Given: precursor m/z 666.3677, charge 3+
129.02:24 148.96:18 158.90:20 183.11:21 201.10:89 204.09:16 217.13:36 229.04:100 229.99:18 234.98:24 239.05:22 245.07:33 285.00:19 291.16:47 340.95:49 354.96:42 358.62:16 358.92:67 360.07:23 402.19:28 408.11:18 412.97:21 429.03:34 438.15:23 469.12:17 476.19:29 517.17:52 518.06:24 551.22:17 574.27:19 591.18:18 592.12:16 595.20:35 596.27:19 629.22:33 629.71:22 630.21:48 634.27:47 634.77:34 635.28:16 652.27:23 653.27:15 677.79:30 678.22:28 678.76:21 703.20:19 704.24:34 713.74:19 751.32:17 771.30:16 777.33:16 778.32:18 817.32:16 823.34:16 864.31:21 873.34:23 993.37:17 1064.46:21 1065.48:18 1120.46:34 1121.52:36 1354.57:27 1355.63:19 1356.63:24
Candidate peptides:
- VEMIVAPHGAGLGITLFSGK: 99%
Mods: none | Formula: C91H149N23O25S | Monoisotopic mass: 1996.0816 Da | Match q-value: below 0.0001 | From protein: Capsular polysaccharide biosynthesis protein-like (Tery_3098, Q10ZU1) | Protein positions: 339-358 | Taxon: Trichodesmium erythraeum | Precursor neutral mass: 1996.081 Da | Order taken from the database: V1-E2, M3-V5, G9-I14, G19-K20
Ions assigned: 229.04 -> b2, 201.10 -> a2, 291.16 -> y3, 1120.46 -> y12, 629.22 -> y13^2, 677.79 -> y14^2, 476.19 -> y15^3, 1354.57 -> y14, 129.02 -> y1-18, 438.15 -> y4, 652.27 -> y6, 1355.63 -> y14 13C, 713.74 -> y15^2, 551.22 -> y5, 204.09 -> y2, 771.30 -> b16-18^2

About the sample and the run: The sample was obtained from Trichodesmium erythraeum IMS101. Sample conditions: strain: IMS101. Protein digestion was performed with trypsin. Spectra from Orbitrap Fusion. Expect fragment mass errors of up to 0.5 m/z.